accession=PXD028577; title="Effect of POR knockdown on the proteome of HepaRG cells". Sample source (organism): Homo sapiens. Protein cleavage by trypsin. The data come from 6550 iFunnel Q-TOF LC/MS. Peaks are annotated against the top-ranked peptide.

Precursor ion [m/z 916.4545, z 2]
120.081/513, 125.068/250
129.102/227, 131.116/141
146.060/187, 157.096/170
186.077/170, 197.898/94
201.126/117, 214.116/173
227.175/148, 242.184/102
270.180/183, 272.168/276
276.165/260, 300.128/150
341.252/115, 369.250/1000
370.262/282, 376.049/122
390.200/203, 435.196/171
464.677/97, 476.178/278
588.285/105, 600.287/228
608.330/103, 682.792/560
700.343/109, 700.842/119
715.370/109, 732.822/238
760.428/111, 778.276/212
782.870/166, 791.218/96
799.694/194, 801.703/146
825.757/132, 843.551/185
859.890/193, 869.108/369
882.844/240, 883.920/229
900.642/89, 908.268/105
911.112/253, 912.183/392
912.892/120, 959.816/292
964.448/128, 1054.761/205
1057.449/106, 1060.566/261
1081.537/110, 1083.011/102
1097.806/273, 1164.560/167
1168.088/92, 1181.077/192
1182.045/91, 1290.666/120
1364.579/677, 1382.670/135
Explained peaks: no assignments
Suggested sequence: no peptide assigned
Measured neutral mass: 1830.894 Da